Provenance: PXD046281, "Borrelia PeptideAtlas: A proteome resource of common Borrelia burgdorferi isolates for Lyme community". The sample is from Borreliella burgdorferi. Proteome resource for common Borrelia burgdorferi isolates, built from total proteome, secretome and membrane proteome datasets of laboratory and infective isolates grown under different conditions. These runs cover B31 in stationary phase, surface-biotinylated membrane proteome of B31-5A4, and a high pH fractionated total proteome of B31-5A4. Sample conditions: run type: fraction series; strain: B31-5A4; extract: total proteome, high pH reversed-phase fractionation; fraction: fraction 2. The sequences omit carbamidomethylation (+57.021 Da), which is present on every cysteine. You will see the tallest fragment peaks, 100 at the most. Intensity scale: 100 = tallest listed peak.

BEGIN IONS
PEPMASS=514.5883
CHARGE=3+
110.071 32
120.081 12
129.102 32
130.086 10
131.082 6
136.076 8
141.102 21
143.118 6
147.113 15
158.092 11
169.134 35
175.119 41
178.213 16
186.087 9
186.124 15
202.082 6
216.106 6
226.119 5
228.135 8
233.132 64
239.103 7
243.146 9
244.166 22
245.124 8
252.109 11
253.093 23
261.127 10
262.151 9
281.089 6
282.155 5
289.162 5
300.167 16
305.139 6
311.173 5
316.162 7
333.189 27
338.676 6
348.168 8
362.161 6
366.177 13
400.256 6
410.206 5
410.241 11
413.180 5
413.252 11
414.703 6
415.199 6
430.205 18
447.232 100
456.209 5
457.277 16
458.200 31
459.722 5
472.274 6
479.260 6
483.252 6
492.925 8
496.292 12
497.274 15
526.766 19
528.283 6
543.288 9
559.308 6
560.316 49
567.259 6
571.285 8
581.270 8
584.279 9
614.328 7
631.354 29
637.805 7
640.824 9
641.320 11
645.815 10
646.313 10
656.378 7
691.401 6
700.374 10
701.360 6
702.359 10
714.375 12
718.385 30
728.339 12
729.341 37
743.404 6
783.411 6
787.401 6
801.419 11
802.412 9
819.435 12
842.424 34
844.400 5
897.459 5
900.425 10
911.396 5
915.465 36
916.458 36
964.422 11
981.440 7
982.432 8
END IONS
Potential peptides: {"[+42.0106]-AFENPYFIANASR": "tentative, 60%", "[+42.0106]-AFENPYFAINASR": "speculative, 30%"}
The peaks leave doubt about the order of one residue pair.
Neutral mass: 1540.743 Da
Labelled peaks for the first candidate:
447.23 y4
233.13 a2
175.12 y1
631.35 y6
333.19 y3
430.21 y4-NH3
120.08 imm F
641.32 y11++
158.09 y1-NH3
261.13 b2
262.15 y2
245.12 y2-NH3
136.08 imm Y
614.33 y6-NH3
316.16 y3-NH3
911.40 b7